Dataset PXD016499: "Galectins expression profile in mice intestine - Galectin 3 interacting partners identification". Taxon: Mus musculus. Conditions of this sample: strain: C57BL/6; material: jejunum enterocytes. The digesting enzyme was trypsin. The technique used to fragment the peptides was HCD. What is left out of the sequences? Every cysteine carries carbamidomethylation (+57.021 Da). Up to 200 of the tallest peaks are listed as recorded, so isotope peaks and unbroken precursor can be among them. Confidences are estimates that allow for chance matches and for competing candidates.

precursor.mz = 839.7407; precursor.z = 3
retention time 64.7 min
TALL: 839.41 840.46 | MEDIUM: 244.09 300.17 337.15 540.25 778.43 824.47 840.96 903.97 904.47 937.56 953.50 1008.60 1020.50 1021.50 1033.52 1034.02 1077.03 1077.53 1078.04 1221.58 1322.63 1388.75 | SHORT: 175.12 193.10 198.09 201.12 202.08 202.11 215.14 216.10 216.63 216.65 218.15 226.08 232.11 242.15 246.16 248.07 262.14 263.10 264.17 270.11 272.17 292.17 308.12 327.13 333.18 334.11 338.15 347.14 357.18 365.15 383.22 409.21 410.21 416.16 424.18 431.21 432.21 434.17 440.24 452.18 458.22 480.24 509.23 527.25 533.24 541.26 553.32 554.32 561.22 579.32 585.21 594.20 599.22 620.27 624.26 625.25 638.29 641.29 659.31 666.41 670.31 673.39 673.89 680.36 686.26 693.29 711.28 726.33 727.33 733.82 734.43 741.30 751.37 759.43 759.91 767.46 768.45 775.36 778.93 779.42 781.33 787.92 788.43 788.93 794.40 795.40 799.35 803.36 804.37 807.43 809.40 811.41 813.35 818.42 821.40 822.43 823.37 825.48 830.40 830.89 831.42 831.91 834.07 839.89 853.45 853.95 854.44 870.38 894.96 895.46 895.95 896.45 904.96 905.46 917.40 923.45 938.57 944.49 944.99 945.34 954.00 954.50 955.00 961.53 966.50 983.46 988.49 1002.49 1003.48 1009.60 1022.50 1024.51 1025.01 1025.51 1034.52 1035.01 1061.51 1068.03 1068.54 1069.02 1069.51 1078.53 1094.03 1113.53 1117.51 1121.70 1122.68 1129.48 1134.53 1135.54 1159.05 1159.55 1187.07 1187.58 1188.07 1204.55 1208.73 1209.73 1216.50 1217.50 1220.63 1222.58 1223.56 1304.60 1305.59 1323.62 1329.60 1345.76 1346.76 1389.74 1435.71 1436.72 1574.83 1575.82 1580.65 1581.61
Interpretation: SGGYSCVTMGGDHSLAIGTIIGHAR (99%)
Modifications: only the fixed ones
Molecular formula: C105H169N33O35S2
Calculated mass: 2516.1900 Da
Precursor mass error: +4.1 ppm
Explained intensity: 37%
Backbone bonds with an ion: 19 of 24
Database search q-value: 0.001
Neutral mass: 2516.200 Da
Residues the ladder does not order: S1-G2, G10-D12, H13-L15
Annotated peaks:
175.12	y1
246.16	y2
383.22	y3
440.24	y4
553.32	y5
666.41	y6
767.46	y7
824.47	y8
937.56	y9
1008.60	y10
1345.76	y13
673.39	y13++
1574.83	y16
787.92	y16++
853.45	y17++
903.97	y18++
953.50	y19++
1033.52	y20++
1077.03	y21++
1187.07	y23++
202.08	b3
365.15	b4
452.18	b5
711.28	b7
1580.65	b16
779.42	y16-NH3++
894.96	y18-H2O++
944.49	y19-H2O++
1024.51	y20-H2O++
1025.01	y20-NH3++
1068.03	y21-H2O++
347.14	b4-H2O
434.17	b5-H2O
594.20	b6-H2O
917.40	b19-H2O++
337.15	a4
424.18	a5
834.07	prec-NH3+++
201.12	internal VT
215.14	internal TI
242.15	internal AIG
248.07	internal SC
308.12	internal GYS
338.15	a4 isotope
554.32	y5 isotope
673.89	y13++ isotope
788.43	y16++ isotope
788.93	y16++ 2nd isotope
825.48	y8 isotope
853.95	y17++ isotope
895.46	y18-H2O++ isotope
904.47	y18++ isotope
904.96	y18++ 2nd isotope
905.46	y18++ 3rd isotope
938.57	y9 isotope
944.99	y19-H2O++ isotope
954.00	y19++ isotope
954.50	y19++ 2nd isotope
955.00	y19++ 3rd isotope
1009.60	y10 isotope
1025.51	y20-NH3++ isotope
1034.02	y20++ isotope
1034.52	y20++ 2nd isotope
1035.01	y20++ 3rd isotope
1068.54	y21-H2O++ isotope
1077.53	y21++ isotope
1078.04	y21++ 2nd isotope
1187.58	y23++ isotope
1188.07	y23++ 2nd isotope
1346.76	y13 isotope
1575.82	y16 isotope